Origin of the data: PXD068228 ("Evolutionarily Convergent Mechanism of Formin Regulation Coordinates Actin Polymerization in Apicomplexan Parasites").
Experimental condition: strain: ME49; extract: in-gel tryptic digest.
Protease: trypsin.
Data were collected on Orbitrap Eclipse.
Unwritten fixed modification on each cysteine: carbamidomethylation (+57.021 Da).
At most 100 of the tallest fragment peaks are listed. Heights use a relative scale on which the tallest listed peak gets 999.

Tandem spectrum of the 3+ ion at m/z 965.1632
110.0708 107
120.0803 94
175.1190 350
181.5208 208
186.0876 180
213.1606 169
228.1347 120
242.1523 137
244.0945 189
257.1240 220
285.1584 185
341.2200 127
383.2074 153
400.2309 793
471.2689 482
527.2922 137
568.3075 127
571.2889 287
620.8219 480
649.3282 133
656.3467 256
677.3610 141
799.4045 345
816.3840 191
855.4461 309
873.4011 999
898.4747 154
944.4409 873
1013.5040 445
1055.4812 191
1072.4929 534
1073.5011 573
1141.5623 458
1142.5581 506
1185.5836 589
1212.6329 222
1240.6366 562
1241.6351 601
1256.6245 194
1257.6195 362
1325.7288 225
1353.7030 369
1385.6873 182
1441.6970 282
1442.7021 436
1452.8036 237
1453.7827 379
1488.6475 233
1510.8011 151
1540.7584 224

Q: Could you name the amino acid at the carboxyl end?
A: The residue is arginine (R).

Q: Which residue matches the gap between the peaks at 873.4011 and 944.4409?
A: Delta = 71.0398; match: alanine (A) (residue mass 71.0371).

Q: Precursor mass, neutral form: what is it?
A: Take the m/z, subtract 1.00728, multiply what remains by 3, and you get 2892.468 Da.

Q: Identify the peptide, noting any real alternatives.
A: RAGIEGSQVDQVIVGQALQAGCGQAPQR
Reliability: secure

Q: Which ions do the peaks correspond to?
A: y1+ 175.1190; internal GQ 186.0876; internal VI 213.1606; internal QV 228.1347; internal LQ 242.1523; internal DQ 244.0945; internal GQA 257.1240; internal VGQ 285.1584; internal QVI 341.2200; y3-NH3+ 383.2074; y3+ 400.2309; y4+ 471.2689; b5+ 527.2922; b11++ 571.2889; b12++ 620.8219; y6+ 656.3467; b13++ 677.3610; b8+ 799.4045; y7+ 816.3840; y8+ 873.4011; b9+ 898.4747; y9+ 944.4409; b10+ 1013.5040; y10-NH3+ 1055.4812; y10+ 1072.4929; y10+ iso1 1073.5011; b11+ 1141.5623; b11+ iso1 1142.5581; y11+ 1185.5836; a12+ 1212.6329; b12+ 1240.6366; b12+ iso1 1241.6351; y12+ 1256.6245; b13+ 1353.7030; y14+ 1441.6970; y14+ iso1 1442.7021; b14+ 1452.8036; y15+ 1540.7584